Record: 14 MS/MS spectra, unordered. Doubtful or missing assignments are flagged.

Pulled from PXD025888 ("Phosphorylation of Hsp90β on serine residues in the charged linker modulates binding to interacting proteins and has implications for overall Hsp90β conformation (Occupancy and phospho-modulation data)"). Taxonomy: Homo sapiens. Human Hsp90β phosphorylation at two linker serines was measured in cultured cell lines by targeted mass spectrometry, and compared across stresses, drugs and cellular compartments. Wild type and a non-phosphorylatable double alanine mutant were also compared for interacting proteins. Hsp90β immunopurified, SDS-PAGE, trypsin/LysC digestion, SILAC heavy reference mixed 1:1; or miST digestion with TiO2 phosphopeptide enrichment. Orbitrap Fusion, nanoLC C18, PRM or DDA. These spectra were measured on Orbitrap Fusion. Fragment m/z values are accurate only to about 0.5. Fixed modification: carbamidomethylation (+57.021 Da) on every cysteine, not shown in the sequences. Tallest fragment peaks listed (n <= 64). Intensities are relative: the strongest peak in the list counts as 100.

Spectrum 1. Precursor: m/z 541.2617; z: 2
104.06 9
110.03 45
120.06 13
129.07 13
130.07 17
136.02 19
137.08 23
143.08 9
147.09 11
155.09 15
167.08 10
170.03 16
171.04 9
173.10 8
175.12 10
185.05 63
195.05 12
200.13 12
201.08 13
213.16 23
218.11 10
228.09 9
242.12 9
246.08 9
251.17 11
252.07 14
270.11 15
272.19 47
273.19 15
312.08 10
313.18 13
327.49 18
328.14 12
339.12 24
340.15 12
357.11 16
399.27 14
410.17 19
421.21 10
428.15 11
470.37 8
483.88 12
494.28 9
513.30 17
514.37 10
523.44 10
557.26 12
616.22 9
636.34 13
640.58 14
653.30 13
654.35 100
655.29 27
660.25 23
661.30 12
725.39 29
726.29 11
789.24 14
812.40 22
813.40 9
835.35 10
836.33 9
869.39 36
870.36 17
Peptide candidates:
#1 DPGSAPSLGDR[+10.0083] [99%]
Mods: a heavy SILAC label on R11
Molecular formula: C37[13C]6H70N10[15N]4O18
Calculated monoisotopic mass: 1080.5075 Da
Protein's organism: Homo sapiens
Identified fragments: 470.37 (y4), 557.26 (y5 +S), 654.35 (y6 +P), 725.39 (y7 +A), 812.40 (y8 +S), 869.39 (y9 +G), 483.88 (y10++ +P), 213.16 (b2 +DP), 270.11 (b3 +G), 428.15 (b5 +SA), 167.08 (y1-H2O), 636.34 (y6-H2O), 195.05 (b2-H2O), 252.07 (b3-H2O), 410.17 (b5-H2O), 242.12 (a3), 185.05 (a2 or y1), 339.12 (b4-H2O or y3-H2O), 357.11 (b4 or y3), 655.29 (y6 isotope), 726.29 (y7 isotope), 813.40 (y8 isotope), 870.36 (y9 isotope)

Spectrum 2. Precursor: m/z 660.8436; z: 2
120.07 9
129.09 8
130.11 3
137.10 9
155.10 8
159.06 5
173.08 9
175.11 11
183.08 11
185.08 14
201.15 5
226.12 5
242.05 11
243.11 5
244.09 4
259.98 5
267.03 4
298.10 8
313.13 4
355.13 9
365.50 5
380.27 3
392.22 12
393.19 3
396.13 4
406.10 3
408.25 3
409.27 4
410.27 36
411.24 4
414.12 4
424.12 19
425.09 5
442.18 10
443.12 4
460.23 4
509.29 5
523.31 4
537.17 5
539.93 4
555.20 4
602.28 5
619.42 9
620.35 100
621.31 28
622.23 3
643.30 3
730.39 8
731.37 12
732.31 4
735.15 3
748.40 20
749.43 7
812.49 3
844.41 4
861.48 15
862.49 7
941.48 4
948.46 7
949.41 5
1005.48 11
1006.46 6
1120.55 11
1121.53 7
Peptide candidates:
#1 EADGSLQPLPQR[+10.0083] [99%]
Mods: a heavy SILAC label on R12
Molecular formula: C49[13C]6H91N13[15N]4O20
Calculated monoisotopic mass: 1319.6709 Da
Protein's organism: Homo sapiens
Identified fragments: 185.08 (y1 +R[+10.0083]), 313.13 (y2 +Q), 410.27 (y3 +P), 523.31 (y4 +L), 620.35 (y5 +P), 748.40 (y6 +Q), 861.48 (y7 +L), 948.46 (y8 +S), 1005.48 (y9 +G), 1120.55 (y10 +D), 201.15 (b2 +EA), 460.23 (b5 +DGS), 392.22 (y3-H2O), 602.28 (y5-H2O), 730.39 (y6-H2O), 731.37 (y6-NH3), 844.41 (y7-NH3), 183.08 (b2-H2O), 298.10 (b3-H2O), 355.13 (b4-H2O), 442.18 (b5-H2O), 555.20 (b6-H2O), 173.08 (a2), 411.24 (y3 isotope), 621.31 (y5 isotope), 732.31 (y6-NH3 isotope), 749.43 (y6 isotope), 862.49 (y7 isotope), 949.41 (y8 isotope), 1006.46 (y9 isotope), 1121.53 (y10 isotope)

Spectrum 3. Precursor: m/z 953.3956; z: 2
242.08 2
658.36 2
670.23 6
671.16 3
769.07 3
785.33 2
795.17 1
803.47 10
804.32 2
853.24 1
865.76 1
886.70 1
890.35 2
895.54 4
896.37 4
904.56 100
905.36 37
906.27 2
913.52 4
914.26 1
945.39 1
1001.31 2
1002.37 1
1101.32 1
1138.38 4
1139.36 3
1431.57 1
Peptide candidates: no confident match

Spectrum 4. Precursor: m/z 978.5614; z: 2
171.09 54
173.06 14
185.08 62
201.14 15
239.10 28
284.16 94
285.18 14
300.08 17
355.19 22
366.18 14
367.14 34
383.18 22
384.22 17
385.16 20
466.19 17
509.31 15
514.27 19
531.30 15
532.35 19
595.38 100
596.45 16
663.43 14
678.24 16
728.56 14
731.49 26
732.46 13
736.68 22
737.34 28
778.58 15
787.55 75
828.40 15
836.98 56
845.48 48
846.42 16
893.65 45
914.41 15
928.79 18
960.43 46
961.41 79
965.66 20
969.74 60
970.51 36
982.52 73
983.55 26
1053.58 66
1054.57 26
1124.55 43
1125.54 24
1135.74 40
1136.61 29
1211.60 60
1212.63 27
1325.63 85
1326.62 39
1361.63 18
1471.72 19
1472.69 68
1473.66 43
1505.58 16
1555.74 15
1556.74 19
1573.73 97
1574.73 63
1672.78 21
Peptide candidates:
#1 VALVTFNSAAHNK[+8.0142]PSLIR[+10.0083] [99%]
Mods: a heavy SILAC label on K13 and a heavy SILAC label on R18
Molecular formula: C75[13C]12H144N20[15N]6O24
Calculated monoisotopic mass: 1955.1071 Da
Protein's organism: Homo sapiens
Identified fragments: 185.08 (y1 +R[+10.0083]), 595.38 (y5), 731.49 (y6 +K[+8.0142]), 845.48 (y7 +N), 982.52 (y8 +H), 1053.58 (y9 +A), 1124.55 (y10 +A), 1211.60 (y11 +S), 1325.63 (y12 +N), 663.43 (y12++), 1472.69 (y13 +F), 737.34 (y13++), 1573.73 (y14 +T), 787.55 (y14++), 1672.78 (y15 +V), 836.98 (y15++), 893.65 (y16++ +L), 171.09 (b2 +VA), 284.16 (b3 +L), 383.18 (b4 +V), 1361.63 (b13), 828.40 (y7-NH3), 1555.74 (y14-H2O), 1556.74 (y14-NH3), 778.58 (y14-H2O++), 366.18 (b4-NH3), 466.19 (b5-H2O), 355.19 (a4), 969.74 (precursor-H2O++), 596.45 (y5 isotope), 732.46 (y6 isotope), 846.42 (y7 isotope), 983.55 (y8 isotope), 1054.57 (y9 isotope), 1125.54 (y10 isotope), 1212.63 (y11 isotope), 1326.62 (y12 isotope), 1473.66 (y13 isotope), 1574.73 (y14 isotope)

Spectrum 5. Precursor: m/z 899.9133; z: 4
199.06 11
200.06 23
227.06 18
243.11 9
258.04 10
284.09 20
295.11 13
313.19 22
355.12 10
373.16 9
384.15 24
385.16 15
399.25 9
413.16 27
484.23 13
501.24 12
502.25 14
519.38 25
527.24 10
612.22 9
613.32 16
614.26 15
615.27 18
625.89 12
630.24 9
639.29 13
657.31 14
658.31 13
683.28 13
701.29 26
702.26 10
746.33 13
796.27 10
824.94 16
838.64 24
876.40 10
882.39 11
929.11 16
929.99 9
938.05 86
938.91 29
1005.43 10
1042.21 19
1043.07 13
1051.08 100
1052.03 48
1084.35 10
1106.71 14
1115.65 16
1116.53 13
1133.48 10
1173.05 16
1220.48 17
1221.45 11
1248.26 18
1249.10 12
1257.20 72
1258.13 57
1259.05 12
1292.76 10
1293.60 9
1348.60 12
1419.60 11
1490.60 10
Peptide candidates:
#1 AQETEAAPSQAPADEPEPESAAAQSQENQDTR[+10.0083]PK[+8.0142] [99%]
Mods: a heavy SILAC label on R32 and a heavy SILAC label on K34
Molecular formula: C133[13C]12H228N38[15N]6O62
Calculated monoisotopic mass: 3595.6265 Da
Protein's organism: Homo sapiens
Identified fragments: 519.38 (y4), 876.40 (y7 +NQD), 1005.43 (y8 +E), 1133.48 (y9 +Q), 1220.48 (y10 +S), 1348.60 (y11 +Q), 1419.60 (y12 +A), 1490.60 (y13 +A), 824.94 (y15++ +SA), 938.05 (y17++ +PE), 625.89 (y17+++), 1051.08 (y19++ +PE), 1115.65 (y20++ +E), 1173.05 (y21++ +D), 1257.20 (y23++ +PA), 838.64 (y23+++), 1292.76 (y24++ +A), 200.06 (b2 +AQ), 630.24 (b6), 701.29 (b7 +A), 501.24 (y4-H2O), 502.25 (y4-NH3), 929.11 (y17-H2O++), 413.16 (b4-NH3), 612.22 (b6-H2O), 613.32 (b6-NH3), 683.28 (b7-H2O), 702.26 (b7 isotope), 1221.45 (y10 isotope)

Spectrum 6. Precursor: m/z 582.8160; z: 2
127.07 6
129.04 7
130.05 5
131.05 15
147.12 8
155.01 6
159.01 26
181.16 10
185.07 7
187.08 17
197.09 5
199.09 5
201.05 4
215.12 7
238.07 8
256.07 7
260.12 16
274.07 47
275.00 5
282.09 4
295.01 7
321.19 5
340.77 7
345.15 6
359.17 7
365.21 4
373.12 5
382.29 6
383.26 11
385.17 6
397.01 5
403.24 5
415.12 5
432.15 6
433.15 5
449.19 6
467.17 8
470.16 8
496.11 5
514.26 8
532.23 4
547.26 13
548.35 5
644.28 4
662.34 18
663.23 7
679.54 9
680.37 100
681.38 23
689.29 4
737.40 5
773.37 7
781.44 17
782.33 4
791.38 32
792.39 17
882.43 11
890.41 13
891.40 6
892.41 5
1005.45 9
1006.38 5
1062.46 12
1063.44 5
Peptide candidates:
#1 AGGPTTPLSPTR[+10.0083] [99%]
Mods: a heavy SILAC label on R12
Molecular formula: C43[13C]6H83N11[15N]4O17
Calculated monoisotopic mass: 1163.6174 Da
Protein's organism: Homo sapiens
Identified fragments: 185.07 (y1 +R[+10.0083]), 383.26 (y3 +PT), 470.16 (y4 +S), 680.37 (y6 +PL), 340.77 (y6++), 781.44 (y7 +T), 882.43 (y8 +T), 547.26 (y11++ +GGP), 129.04 (b2 +AG), 365.21 (y3-H2O), 662.34 (y6-H2O), 467.17 (b6-H2O), 663.23 (y6-H2O isotope), 681.38 (y6 isotope)

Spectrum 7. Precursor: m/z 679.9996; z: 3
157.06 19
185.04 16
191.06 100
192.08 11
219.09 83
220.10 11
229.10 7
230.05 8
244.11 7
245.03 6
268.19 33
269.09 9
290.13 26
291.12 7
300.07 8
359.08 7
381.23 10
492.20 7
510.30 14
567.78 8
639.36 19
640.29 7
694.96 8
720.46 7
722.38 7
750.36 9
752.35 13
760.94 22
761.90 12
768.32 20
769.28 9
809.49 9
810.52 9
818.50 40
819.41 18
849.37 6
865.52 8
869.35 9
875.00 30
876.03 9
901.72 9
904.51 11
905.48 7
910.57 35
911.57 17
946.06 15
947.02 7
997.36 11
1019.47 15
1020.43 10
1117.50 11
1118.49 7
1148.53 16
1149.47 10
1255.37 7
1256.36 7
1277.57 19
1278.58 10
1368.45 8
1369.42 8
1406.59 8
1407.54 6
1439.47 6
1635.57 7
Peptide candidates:
#1 FAALDNEEEDK[+8.0142]EEEIIK[+8.0142] [99%]
Mods: a heavy SILAC label on K11 and a heavy SILAC label on K17
Molecular formula: C75[13C]12H136N16[15N]4O35
Calculated monoisotopic mass: 2036.9761 Da
Protein's organism: Homo sapiens
Identified fragments: 268.19 (y2 +IK[+8.0142]), 381.23 (y3 +I), 639.36 (y5 +EE), 768.32 (y6 +E), 904.51 (y7 +K[+8.0142]), 1148.53 (y9 +ED), 1277.57 (y10 +E), 1406.59 (y11 +E), 760.94 (y12++ +N), 818.50 (y13++ +D), 875.00 (y14++ +L), 910.57 (y15++ +A), 946.06 (y16++ +A), 219.09 (b2 +FA), 290.13 (b3 +A), 567.78 (b10++), 492.20 (y4-H2O), 750.36 (y6-H2O), 694.96 (y11-H2O++), 809.49 (y13-H2O++), 191.06 (a2), 752.35 (y12-NH3++ or y12-H2O++), 1019.47 (y8 or b9), 640.29 (y5 isotope), 769.28 (y6 isotope), 905.48 (y7 isotope), 1149.47 (y9 isotope), 1278.58 (y10 isotope), 1407.54 (y11 isotope)

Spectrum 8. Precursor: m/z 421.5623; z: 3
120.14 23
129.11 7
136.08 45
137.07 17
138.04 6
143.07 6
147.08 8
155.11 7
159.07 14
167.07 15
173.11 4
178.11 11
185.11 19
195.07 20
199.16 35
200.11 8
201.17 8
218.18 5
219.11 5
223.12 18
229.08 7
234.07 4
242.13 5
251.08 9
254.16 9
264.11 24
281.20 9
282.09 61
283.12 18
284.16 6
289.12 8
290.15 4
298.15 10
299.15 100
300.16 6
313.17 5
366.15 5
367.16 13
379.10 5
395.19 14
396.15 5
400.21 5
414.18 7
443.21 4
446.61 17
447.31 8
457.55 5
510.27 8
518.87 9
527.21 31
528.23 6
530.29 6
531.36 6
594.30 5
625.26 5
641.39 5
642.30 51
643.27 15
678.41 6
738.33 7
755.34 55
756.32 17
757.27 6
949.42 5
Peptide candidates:
#1 IISGHIDLDNR[+10.0083] [99%]
Mods: a heavy SILAC label on R11
Molecular formula: C47[13C]6H89N13[15N]4O18
Calculated monoisotopic mass: 1261.6654 Da
Protein's organism: Homo sapiens
Identified fragments: 185.11 (y1 +R[+10.0083]), 299.15 (y2 +N), 414.18 (y3 +D), 527.21 (y4 +L), 264.11 (y4++), 642.30 (y5 +D), 755.34 (y6 +I), 446.61 (y7++ +H), 298.15 (y7+++), 949.42 (y8 +G), 518.87 (y9++ +S), 167.07 (y1-H2O), 281.20 (y2-H2O), 282.09 (y2-NH3), 625.26 (y5-NH3), 738.33 (y6-NH3), 199.16 (a2), 528.23 (y4 isotope), 643.27 (y5 isotope), 756.32 (y6 isotope)

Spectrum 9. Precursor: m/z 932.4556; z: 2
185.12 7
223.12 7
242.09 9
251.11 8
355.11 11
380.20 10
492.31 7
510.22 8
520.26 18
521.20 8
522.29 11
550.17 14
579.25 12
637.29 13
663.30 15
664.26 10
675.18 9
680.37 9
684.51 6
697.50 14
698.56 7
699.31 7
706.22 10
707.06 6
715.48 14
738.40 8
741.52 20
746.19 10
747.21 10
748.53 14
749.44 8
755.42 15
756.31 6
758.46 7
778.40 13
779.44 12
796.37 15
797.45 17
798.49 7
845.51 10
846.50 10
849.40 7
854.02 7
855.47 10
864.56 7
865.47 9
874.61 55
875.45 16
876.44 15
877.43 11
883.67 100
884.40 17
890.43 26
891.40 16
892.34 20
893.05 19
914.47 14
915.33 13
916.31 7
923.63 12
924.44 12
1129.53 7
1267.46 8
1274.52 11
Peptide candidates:
#1 SANPTR[+10.0083]PSS[+79.9663]PVTSHISK[+8.0142] [80%]
#2 SANPTR[+10.0083]PS[+79.9663]SPVTSHISK[+8.0142] [15%]
Protein's organism: Homo sapiens
Identified fragments (first sequence): 242.09 (y2 +SK[+8.0142]), 355.11 (y3 +I), 492.31 (y4 +H), 579.25 (y5 +S), 680.37 (y6 +T), 522.29 (y9++ +S[+79.9663]PV), 697.50 (y12++ +R[+10.0083]PS), 796.37 (y14++ +PT), 637.29 (b6), 755.42 (b14++), 663.30 (y6-NH3), 1129.53 (y11-H3PO4), 890.43 (b9-H3PO4), 1267.46 (b12-H2O), 1274.52 (b13-H3PO4), 706.22 (a7 or b14-H3PO4++), 883.67 (precursor-H3PO4++), 923.63 (precursor-H2O++), 891.40 (b9-H3PO4 isotope)

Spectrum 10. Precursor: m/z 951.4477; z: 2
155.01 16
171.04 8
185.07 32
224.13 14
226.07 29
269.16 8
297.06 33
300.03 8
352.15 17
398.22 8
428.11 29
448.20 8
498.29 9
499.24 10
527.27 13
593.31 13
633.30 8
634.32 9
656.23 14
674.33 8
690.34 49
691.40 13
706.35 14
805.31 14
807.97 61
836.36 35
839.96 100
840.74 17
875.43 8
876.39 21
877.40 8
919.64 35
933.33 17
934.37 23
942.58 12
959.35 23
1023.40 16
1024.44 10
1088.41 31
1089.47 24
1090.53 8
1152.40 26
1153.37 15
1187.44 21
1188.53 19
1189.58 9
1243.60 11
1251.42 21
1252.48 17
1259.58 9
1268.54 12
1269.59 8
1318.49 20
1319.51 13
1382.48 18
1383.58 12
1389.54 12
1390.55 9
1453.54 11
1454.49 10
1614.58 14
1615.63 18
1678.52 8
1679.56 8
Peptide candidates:
#1 SK[+8.0142]PGAAMVEM[+15.9949]ADGYAVDR[+10.0083] [98%]
Mods: a heavy SILAC label on K2, oxidation on M10 and a heavy SILAC label on R18
Molecular formula: C66[13C]12H126N16[15N]6O28S2
Calculated monoisotopic mass: 1900.8778 Da
Protein's organism: Homo sapiens
Identified fragments: 185.07 (y1 +R[+10.0083]), 300.03 (y2 +D), 690.34 (y6), 805.31 (y7 +D), 876.39 (y8 +A), 1023.40 (y9 +M[+15.9949]), 1152.40 (y10 +E), 1251.42 (y11 +V), 1382.48 (y12 +M), 1453.54 (y13 +A), 839.96 (y16++ +PGA), 224.13 (b2 +SK[+8.0142]), 634.32 (b7-NH3), 942.58 (precursor-H2O++), 691.40 (y6 isotope), 877.40 (y8 isotope), 1024.44 (y9 isotope), 1153.37 (y10 isotope), 1383.58 (y12 isotope), 1454.49 (y13 isotope)

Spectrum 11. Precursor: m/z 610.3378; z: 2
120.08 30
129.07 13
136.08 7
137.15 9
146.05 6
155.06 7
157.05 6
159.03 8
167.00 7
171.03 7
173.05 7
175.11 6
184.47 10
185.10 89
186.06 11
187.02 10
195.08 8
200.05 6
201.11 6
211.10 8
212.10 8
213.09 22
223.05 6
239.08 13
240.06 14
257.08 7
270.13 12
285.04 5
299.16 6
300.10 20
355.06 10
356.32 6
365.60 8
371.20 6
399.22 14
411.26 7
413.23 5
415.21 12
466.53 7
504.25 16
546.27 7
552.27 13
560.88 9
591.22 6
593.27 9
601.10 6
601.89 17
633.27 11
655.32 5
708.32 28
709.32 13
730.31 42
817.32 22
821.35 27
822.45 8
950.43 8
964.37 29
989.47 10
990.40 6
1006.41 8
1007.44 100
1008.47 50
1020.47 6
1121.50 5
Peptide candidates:
#1 VIGELVGHTER[+10.0083] [99%]
Mods: a heavy SILAC label on R11
Molecular formula: C46[13C]6H88N12[15N]4O17
Calculated monoisotopic mass: 1218.6596 Da
Protein's organism: Homo sapiens
Identified fragments: 415.21 (y3 +TER[+10.0083]), 552.27 (y4 +H), 708.32 (y6 +VG), 821.35 (y7 +L), 411.26 (y7++), 950.43 (y8 +E), 1007.44 (y9 +G), 504.25 (y9++), 560.88 (y10++ +I), 213.09 (b2 +VI), 270.13 (b3 +G), 399.22 (b4 +E), 167.00 (y1-H2O), 591.22 (y5-H2O), 989.47 (y9-H2O), 195.08 (b2-H2O), 593.27 (b6-H2O), 371.20 (a4), 185.10 (y1 or a2), 709.32 (y6 isotope), 822.45 (y7 isotope), 1008.47 (y9 isotope)

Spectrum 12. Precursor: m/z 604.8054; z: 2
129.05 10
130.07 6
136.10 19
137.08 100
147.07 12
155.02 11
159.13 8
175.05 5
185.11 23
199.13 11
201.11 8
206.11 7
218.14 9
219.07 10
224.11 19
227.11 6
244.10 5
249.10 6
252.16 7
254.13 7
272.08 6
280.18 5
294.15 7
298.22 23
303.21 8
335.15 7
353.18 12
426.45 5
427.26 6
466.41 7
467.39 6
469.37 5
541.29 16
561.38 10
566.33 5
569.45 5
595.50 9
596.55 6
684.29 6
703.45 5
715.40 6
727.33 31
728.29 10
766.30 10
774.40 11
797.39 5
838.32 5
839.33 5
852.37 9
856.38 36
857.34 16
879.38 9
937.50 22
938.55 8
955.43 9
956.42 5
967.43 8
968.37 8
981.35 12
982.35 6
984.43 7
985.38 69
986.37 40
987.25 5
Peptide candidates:
#1 SK[+8.0142]EEWNEIR[+10.0083] [99%]
Mods: a heavy SILAC label on K2 and a heavy SILAC label on R9
Molecular formula: C39[13C]12H79N9[15N]6O18
Calculated monoisotopic mass: 1207.5952 Da
Protein's organism: Homo sapiens
Identified fragments: 185.11 (y1 +R[+10.0083]), 298.22 (y2 +I), 427.26 (y3 +E), 541.29 (y4 +N), 727.33 (y5 +W), 856.38 (y6 +E), 985.38 (y7 +E), 561.38 (y8++ +K[+8.0142]), 224.11 (b2 +SK[+8.0142]), 353.18 (b3 +E), 280.18 (y2-H2O), 838.32 (y6-H2O), 967.43 (y7-H2O), 206.11 (b2-H2O), 335.15 (b3-H2O), 159.13 (immonium W), 728.29 (y5 isotope), 857.34 (y6 isotope), 986.37 (y7 isotope)

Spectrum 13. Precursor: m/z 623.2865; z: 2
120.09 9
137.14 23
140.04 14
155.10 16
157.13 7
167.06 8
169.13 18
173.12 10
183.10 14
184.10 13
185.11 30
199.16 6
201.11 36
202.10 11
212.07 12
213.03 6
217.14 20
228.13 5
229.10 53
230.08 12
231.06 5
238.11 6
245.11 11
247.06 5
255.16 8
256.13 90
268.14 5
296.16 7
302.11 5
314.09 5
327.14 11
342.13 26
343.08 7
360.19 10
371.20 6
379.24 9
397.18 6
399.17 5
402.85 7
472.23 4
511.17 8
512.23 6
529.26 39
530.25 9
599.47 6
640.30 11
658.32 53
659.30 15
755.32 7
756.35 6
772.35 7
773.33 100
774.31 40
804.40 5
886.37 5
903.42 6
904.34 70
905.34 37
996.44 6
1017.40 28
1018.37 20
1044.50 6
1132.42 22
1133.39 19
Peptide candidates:
#1 LDLMDEGTDAR[+10.0083] [99%]
Mods: a heavy SILAC label on R11
Molecular formula: C43[13C]6H82N10[15N]4O21S
Calculated monoisotopic mass: 1244.5582 Da
Identified fragments: 185.11 (y1 +R[+10.0083]), 256.13 (y2 +A), 371.20 (y3 +D), 472.23 (y4 +T), 529.26 (y5 +G), 658.32 (y6 +E), 773.33 (y7 +D), 904.34 (y8 +M), 1017.40 (y9 +L), 1132.42 (y10 +D), 229.10 (b2 +LD), 342.13 (b3 +L), 167.06 (y1-H2O), 238.11 (y2-H2O), 511.17 (y5-H2O), 640.30 (y6-H2O), 755.32 (y7-H2O), 886.37 (y8-H2O), 212.07 (b2-NH3), 201.11 (a2), 314.09 (a3), 530.25 (y5 isotope), 659.30 (y6 isotope), 905.34 (y8 isotope), 1018.37 (y9 isotope), 1133.39 (y10 isotope)

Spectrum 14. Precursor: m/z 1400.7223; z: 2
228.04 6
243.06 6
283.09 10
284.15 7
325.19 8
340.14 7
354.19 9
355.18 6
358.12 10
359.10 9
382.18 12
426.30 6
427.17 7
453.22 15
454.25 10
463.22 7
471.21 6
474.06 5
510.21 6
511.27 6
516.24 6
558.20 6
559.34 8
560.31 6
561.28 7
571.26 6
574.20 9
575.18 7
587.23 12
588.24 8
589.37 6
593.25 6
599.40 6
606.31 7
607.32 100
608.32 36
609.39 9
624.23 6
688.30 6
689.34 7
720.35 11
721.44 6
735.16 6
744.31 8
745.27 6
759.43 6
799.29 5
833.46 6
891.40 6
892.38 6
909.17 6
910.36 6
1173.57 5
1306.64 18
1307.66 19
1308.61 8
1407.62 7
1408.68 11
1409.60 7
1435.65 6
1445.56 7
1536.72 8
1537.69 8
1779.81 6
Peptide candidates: unknown